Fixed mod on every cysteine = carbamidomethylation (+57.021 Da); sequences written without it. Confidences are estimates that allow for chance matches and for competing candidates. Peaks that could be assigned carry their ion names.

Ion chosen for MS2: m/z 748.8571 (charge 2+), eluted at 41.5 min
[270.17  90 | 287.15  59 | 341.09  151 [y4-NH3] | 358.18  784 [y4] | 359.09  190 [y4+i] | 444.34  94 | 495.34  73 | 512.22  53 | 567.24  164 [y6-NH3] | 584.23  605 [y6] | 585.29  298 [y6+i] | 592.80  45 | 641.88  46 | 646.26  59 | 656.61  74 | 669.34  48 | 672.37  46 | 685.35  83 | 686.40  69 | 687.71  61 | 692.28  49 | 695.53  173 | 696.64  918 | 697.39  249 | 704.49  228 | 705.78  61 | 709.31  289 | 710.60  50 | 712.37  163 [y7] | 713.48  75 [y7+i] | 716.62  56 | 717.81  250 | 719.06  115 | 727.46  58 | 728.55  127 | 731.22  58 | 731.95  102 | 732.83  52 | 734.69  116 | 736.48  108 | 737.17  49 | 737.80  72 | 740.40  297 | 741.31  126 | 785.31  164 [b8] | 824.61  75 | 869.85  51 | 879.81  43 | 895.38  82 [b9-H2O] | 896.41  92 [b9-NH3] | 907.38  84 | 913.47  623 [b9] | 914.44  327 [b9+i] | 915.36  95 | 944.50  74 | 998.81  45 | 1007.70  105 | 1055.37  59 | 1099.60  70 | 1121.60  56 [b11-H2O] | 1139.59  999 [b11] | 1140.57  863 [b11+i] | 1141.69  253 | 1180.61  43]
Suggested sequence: LPTASEGEQPEPGNA
Posterior probability: 90%
Competing matches: none
PTMs: none | Matched intensity: 51% | Backbone bonds with an ion: 3 of 14 | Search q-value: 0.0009 | Observed mass: 1495.700 Da

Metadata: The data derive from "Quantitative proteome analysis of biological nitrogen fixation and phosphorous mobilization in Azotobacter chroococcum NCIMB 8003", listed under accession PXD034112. Sample conditions: organism: Azotobacter chroococcum; strain: NCIMB 8003; material: cells. Enzymatic digestion was performed using trypsin. The mass spectrometer used was Orbitrap Fusion, with CID as the fragmentation method. MS2 resolution: low (0.5 m/z tolerance).